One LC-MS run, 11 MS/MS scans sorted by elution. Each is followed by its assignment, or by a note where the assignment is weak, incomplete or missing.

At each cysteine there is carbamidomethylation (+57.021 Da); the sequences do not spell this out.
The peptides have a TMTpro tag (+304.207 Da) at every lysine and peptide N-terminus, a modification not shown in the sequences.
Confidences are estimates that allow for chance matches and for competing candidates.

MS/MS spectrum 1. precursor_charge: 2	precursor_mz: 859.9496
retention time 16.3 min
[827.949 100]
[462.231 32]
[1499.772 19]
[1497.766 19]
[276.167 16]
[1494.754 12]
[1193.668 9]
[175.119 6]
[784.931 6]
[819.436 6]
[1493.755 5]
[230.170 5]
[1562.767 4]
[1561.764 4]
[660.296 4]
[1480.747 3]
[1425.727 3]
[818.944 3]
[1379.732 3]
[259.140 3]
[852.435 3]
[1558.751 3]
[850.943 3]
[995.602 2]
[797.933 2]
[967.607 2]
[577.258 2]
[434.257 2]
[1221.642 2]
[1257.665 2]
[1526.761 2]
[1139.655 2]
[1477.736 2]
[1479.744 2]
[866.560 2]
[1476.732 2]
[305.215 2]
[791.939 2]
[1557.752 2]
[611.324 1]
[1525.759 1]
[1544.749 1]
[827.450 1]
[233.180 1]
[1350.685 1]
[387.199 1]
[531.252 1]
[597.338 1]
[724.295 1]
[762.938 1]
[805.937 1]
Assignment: EKEM(ox)N(deam)GETR, 99%
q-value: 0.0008 | Taxon: Homo sapiens
Assigned peaks: 175.119 y1, 259.140 y2-NH3, 276.167 y2, 305.215 cleaved tag, 387.199 y3-H2O, 434.257 b1, 462.231 y4, 577.258 y5, 660.296 y6-CH4SO, 724.295 y6, 827.949 p-CH4SO++, 850.943 p-H2O++, 866.560 b2, 967.607 a3, 995.602 b3, 1193.668 b5-CH4SO, 1221.642 y8-CH4SO, 1257.665 b5, 1379.732 b7-CH4SO, 1425.727 b7-H2O, 1526.761 b8-H2O

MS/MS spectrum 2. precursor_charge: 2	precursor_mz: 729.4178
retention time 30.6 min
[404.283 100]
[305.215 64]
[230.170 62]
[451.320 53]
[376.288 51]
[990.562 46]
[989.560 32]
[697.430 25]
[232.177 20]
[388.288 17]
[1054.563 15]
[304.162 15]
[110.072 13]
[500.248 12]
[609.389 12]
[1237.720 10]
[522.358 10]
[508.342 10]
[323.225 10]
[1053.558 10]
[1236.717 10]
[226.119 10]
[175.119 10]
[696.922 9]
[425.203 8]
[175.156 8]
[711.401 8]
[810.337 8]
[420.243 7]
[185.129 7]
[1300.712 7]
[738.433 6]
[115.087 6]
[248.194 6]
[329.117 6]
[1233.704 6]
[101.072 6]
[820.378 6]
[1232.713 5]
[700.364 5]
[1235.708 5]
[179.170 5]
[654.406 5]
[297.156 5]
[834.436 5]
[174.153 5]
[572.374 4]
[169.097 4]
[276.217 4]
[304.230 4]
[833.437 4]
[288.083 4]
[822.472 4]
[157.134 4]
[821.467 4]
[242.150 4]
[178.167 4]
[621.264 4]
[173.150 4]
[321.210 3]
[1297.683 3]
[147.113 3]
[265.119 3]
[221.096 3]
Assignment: VPAM(ox)ESAK at M+1, 90%
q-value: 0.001 | Taxon: Homo sapiens
Assigned peaks: 305.215 cleaved tag, 376.288 a1, 404.283 b1, 451.320 y1, 522.358 y2, 572.374 b3, 609.389 y3, 696.922 p-CH4SO++, 697.430 p-CH4SO++ 13C, 738.433 y4, 821.467 y5-CH4SO, 822.472 y5-CH4SO 13C, 989.560 y7-CH4SO, 990.562 y7-CH4SO 13C, 1053.558 y7, 1054.563 y7 13C

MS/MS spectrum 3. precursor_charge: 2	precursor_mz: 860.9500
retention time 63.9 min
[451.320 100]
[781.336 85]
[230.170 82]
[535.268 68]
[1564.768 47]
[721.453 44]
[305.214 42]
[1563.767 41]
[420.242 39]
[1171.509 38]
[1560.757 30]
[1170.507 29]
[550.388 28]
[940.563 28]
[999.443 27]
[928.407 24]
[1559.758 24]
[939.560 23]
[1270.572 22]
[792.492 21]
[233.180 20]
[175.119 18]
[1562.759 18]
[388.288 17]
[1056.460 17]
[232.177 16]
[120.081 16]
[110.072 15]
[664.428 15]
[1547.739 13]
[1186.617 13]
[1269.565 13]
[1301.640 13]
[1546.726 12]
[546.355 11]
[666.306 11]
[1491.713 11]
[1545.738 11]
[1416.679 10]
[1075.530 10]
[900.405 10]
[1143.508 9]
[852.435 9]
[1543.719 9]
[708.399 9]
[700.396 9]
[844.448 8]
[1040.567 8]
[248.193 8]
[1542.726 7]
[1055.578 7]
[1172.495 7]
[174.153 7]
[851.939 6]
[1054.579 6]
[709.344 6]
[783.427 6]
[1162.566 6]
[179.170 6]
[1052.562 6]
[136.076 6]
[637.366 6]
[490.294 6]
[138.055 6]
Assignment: DDMDFAGNVK at M+1, 99%
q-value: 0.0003 | Taxon: Homo sapiens
Assigned peaks: 120.081 Imm-F, 305.214 cleaved tag, 420.242 b1, 451.320 y1, 535.268 b2, 550.388 y2, 664.428 y3, 666.306 b3, 721.453 y4, 781.336 b4, 792.492 y5, 851.939 p-NH3++, 852.435 p-NH3++ 13C, 900.405 a5, 928.407 b5, 939.560 y6, 940.563 y6 13C, 999.443 b6, 1054.579 y7, 1055.578 y7 13C, 1056.460 b7, 1170.507 b8, 1171.509 b8 13C, 1269.565 b9, 1270.572 b9 13C

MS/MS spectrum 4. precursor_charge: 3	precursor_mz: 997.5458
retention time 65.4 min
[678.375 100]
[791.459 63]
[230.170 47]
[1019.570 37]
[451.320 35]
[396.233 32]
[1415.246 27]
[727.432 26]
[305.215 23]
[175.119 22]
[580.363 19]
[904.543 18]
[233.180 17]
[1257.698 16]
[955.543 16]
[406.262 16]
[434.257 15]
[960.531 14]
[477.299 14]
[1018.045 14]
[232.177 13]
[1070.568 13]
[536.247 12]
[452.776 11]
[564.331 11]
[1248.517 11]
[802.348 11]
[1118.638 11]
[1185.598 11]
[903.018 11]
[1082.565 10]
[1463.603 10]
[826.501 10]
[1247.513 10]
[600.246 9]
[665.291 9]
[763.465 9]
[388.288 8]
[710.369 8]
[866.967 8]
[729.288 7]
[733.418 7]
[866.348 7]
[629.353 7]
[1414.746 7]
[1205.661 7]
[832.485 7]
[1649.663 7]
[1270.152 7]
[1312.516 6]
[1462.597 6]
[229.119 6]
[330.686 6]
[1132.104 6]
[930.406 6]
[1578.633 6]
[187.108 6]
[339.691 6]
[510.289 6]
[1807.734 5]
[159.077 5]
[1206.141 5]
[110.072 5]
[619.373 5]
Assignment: EFEKDKDDDEVFEK at M+1, 99%
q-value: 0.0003 | Taxon: Homo sapiens
Assigned peaks: 305.215 cleaved tag, 406.262 a1, 434.257 b1, 451.320 y1, 580.363 y2, 629.353 b5++, 710.369 b3, 727.432 y3, 826.501 y4, 866.967 y9++, 903.018 b7++, 955.543 y5, 960.531 b8++, 1018.045 b9++, 1070.568 y6, 1082.565 b10++, 1132.104 b11++, 1185.598 y7, 1257.698 b5, 1270.152 b13++

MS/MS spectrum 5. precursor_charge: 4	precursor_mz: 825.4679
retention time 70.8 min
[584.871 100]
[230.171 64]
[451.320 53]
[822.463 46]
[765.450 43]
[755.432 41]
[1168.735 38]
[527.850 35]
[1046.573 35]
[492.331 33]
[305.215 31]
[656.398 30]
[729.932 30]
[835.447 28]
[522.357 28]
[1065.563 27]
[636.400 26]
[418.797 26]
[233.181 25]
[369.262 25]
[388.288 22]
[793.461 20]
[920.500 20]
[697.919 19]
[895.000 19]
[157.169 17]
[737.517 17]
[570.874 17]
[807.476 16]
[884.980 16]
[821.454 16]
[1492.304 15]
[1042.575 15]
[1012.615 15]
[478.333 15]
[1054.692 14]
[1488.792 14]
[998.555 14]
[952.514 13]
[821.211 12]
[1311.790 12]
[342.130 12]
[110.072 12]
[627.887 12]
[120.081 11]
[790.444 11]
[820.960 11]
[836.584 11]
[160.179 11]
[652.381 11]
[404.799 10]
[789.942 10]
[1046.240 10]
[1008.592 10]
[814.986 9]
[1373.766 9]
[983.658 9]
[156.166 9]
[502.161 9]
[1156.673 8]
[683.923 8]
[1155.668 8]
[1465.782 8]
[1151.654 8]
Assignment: KVFANPEDCVAFGKGENAK at M+1, 99%
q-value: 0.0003 | Taxon: Homo sapiens
Assigned peaks: 120.081 Imm-F, 305.215 cleaved tag, 342.130 internal PED, 369.262 b1++, 418.797 b2++, 451.320 y1, 492.331 b3++, 502.161 internal PEDC, 522.357 y2, 527.850 b4++, 584.871 b5++, 627.887 y6++, 636.400 y3, 656.398 y7++, 697.919 b7++, 729.932 y8++, 737.517 b1, 755.432 b8++, 765.450 y4, 814.986 y10++, 820.960 p-NH3++++, 821.211 p-NH3++++ 13C, 821.454 p-NH3++++ 13C2, 822.463 y5, 835.447 b9++, 836.584 b2, 884.980 b10++, 895.000 y11++, 920.500 b11++, 952.514 y12++, 983.658 b3, 1054.692 b4, 1065.563 y14++, 1168.735 b5, 1311.790 y7

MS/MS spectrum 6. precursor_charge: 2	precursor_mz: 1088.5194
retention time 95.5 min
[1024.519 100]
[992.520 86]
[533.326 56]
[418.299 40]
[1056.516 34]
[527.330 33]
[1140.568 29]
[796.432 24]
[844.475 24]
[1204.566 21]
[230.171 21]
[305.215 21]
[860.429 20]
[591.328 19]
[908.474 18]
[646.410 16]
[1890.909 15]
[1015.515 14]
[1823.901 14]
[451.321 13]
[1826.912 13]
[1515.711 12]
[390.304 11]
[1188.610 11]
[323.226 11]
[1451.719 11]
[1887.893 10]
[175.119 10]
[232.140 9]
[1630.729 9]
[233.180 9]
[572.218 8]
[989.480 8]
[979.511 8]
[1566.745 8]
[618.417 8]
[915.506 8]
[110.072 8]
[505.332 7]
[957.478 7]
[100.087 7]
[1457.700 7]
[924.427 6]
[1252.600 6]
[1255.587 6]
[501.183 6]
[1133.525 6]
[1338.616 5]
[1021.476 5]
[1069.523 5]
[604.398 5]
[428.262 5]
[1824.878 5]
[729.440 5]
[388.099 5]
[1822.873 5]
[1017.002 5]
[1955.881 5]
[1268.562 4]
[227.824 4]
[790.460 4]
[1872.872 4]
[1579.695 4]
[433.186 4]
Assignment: LDLM(ox)DAGTDAMDVLM(diox)GR, 50% or LDLM(ox)DAGTDAM(diox)DVLMGR, 35%
Localization is not certain.
Taxon: Homo sapiens
Assigned peaks for the first candidate: 175.119 y1, 232.140 y2, 305.215 cleaved tag, 390.304 a1, 418.299 b1, 505.332 a2, 533.326 b2, 618.417 a3, 646.410 b3, 844.475 b5-CH4SO, 908.474 b5, 915.506 b6-CH4SO, 924.427 y8, 979.511 b6, 1056.516 p-CH4SO++, 1188.610 b9-CH4SO, 1252.600 b9, 1268.562 y12

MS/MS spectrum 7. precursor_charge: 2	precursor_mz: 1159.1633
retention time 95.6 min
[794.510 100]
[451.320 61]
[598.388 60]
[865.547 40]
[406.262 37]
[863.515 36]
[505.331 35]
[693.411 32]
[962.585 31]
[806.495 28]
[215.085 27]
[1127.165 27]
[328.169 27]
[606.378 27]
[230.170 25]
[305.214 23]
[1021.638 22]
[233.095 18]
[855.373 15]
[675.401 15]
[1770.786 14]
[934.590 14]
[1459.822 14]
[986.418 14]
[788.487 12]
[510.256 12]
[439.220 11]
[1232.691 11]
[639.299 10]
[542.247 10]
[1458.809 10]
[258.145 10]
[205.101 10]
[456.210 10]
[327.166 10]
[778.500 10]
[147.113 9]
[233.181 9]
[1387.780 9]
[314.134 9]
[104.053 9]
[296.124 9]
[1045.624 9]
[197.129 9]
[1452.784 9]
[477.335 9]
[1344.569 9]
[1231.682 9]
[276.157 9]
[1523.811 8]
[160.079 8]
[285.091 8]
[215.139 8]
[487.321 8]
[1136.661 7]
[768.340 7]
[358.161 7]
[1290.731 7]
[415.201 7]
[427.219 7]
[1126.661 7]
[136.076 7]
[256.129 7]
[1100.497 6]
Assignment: TVTSLGVM(ox)ADGVAPVFK at M+1, 99%
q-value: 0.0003 | Taxon: Homo sapiens
Assigned peaks: 104.053 Imm-M, 197.129 internal PV, 258.145 internal SLG, 305.214 cleaved tag, 406.262 b1, 451.320 y1, 477.335 a2, 487.321 b2-H2O, 505.331 b2, 598.388 y2, 606.378 b3, 675.401 b4-H2O, 693.411 b4, 778.500 a5, 788.487 b5-H2O, 794.510 y4, 806.495 b5, 863.515 b6, 865.547 y5, 934.590 a7, 962.585 b7, 1021.638 y7, 1045.624 b8-CH4SO, 1126.661 p-CH4SO++, 1127.165 p-CH4SO++ 13C, 1136.661 y8, 1231.682 b10-CH4SO, 1232.691 b10-CH4SO 13C, 1290.731 y10-CH4SO, 1387.780 b12-CH4SO, 1458.809 b13-CH4SO, 1459.822 b13-CH4SO 13C

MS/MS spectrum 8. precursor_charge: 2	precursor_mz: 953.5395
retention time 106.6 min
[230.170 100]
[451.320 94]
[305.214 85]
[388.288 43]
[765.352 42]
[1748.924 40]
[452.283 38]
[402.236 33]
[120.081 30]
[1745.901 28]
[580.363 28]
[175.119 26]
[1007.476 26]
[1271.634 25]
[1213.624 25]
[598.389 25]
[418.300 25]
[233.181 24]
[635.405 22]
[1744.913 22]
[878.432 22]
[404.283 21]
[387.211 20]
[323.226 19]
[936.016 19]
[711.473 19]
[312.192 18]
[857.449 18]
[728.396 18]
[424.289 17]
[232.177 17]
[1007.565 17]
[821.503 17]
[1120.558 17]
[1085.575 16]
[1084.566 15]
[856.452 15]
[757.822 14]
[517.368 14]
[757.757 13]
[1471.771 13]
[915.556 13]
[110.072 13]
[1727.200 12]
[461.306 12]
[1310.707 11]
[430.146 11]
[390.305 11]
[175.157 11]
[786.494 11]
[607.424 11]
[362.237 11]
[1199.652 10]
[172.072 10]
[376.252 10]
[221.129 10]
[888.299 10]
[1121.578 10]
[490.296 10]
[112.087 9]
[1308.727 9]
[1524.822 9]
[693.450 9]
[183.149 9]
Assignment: FFEQLDQIEK at M+1, 99%
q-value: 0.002 | Taxon: Homo sapiens
Assigned peaks: 120.081 Imm-F, 305.214 cleaved tag, 424.289 a1, 451.320 y1, 452.283 b1, 580.363 y2, 693.450 y3, 728.396 b3, 821.503 y4, 856.452 b4, 857.449 b4 13C, 1084.566 b6, 1085.575 b6 13C

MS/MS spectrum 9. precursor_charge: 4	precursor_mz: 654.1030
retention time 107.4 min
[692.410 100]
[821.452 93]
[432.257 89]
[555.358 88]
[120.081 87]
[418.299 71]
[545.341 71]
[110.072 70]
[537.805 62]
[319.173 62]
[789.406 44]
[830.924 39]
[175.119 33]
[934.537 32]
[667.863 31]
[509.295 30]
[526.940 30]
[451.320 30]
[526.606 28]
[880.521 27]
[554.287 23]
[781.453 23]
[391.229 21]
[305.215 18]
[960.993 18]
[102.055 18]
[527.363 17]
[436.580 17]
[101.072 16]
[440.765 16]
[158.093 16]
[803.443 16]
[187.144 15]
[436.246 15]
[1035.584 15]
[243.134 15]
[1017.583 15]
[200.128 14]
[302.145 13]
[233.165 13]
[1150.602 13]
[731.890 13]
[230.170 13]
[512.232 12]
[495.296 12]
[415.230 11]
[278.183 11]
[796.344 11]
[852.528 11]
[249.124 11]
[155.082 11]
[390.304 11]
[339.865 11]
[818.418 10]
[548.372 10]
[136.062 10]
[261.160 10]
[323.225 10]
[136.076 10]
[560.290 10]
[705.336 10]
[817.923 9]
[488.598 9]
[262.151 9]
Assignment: LHPEVHGPYQDTLEFLLGSR at M+1, 99%
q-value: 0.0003 | Taxon: Homo sapiens
Assigned peaks: 101.072 Imm-Q, 102.055 Imm-E, 110.072 Imm-H, 120.081 Imm-F, 136.076 Imm-Y, 155.082 internal GP, 158.093 y1-NH3, 175.119 y1, 233.165 internal FL-CO, 243.134 internal LE, 261.160 internal FL, 262.151 y2, 278.183 b2++, 302.145 y3-NH3, 305.215 cleaved tag, 319.173 y3, 339.865 b6+++, 390.304 a1, 391.229 b4++, 415.230 y4-NH3, 418.299 b1, 432.257 y4, 440.765 b5++, 509.295 b6++, 526.606 b11+++, 526.940 b11+++ 13C, 527.363 a2, 537.805 b7++, 545.341 y5, 555.358 b2, 560.290 b12+++, 667.863 b9++, 692.410 y6, 731.890 b10++, 781.453 b4, 789.406 b11++, 803.443 y7-H2O, 821.452 y7, 830.924 b12-H2O++, 852.528 a5, 880.521 b5, 934.537 y8, 960.993 b14++, 1017.583 b6, 1035.584 y9, 1150.602 y10

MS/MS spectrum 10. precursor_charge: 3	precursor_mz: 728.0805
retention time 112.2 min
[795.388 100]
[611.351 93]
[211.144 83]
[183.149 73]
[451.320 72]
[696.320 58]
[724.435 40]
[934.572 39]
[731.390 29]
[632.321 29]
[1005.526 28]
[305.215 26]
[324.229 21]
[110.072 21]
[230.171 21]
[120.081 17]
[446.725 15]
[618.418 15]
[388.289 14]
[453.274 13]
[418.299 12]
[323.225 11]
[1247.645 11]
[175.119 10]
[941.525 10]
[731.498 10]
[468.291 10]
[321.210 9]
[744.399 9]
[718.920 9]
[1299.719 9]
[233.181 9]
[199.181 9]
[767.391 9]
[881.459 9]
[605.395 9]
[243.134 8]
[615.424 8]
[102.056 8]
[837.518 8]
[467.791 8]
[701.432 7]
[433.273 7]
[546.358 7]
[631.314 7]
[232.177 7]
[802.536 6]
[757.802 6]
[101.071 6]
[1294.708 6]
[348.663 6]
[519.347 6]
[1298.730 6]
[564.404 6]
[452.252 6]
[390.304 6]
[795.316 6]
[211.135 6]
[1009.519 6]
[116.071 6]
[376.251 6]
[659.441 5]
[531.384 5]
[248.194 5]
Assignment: M(ox)EDVPLLEPLICK at M+1, 99%
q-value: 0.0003 | Taxon: Homo sapiens
Assigned peaks: 102.056 Imm-E, 183.149 internal PL-CO, 211.144 internal PL, 243.134 internal LE, 305.215 cleaved tag, 324.229 internal PLL, 451.320 y1, 452.252 b1, 453.274 internal PLLE, 467.791 y5++, 468.291 y5++ 13C, 611.351 y2, 632.321 b3-CH4SO, 696.320 b3, 724.435 y3, 731.390 b4-CH4SO, 767.391 a4, 795.388 b4, 837.518 y4, 934.572 y5, 941.525 b6-CH4SO, 1005.526 b6, 1247.645 b8

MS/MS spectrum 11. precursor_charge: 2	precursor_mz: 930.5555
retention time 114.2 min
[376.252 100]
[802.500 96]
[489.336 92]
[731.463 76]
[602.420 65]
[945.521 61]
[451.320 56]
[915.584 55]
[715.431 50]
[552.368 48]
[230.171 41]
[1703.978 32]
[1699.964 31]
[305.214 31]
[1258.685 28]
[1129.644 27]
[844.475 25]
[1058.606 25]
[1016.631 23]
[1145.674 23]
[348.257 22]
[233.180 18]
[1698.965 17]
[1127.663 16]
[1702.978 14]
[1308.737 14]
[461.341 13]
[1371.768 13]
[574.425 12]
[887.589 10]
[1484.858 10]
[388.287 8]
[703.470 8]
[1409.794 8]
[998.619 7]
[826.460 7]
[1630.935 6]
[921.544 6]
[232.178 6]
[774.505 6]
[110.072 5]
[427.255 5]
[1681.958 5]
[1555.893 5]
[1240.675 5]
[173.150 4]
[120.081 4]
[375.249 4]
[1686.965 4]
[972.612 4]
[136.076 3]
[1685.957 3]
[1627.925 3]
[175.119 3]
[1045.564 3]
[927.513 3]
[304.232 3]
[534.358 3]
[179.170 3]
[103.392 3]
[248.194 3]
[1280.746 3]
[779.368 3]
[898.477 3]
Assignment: ALIEAITEYTK, 99%
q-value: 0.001 | Taxon: Homo sapiens | Specificity: one end was not made by the enzyme
Assigned peaks: 136.076 Imm-Y, 305.214 cleaved tag, 348.257 a1, 376.252 b1, 427.255 internal LIEA, 451.320 y1, 461.341 a2, 489.336 b2, 534.358 y2-H2O, 552.368 y2, 574.425 a3, 602.420 b3, 703.470 a4, 715.431 y3, 731.463 b4, 774.505 a5, 802.500 b5, 826.460 y4-H2O, 844.475 y4, 887.589 a6, 915.584 b6, 921.544 p-H2O++, 927.513 y5-H2O, 945.521 y5, 998.619 b7-H2O, 1016.631 b7, 1058.606 y6, 1127.663 b8-H2O, 1129.644 y7, 1145.674 b8, 1240.675 y8-H2O, 1258.685 y8, 1280.746 a9, 1308.737 b9, 1371.768 y9, 1409.794 b10, 1484.858 y10

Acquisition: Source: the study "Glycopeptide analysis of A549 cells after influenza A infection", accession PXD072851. Sample conditions: organism: Homo sapiens; influenza A virus; strain: A549; material: cells; fraction: F14. Peptides were generated by digestion with trypsin. Fragmentation was done with HCD.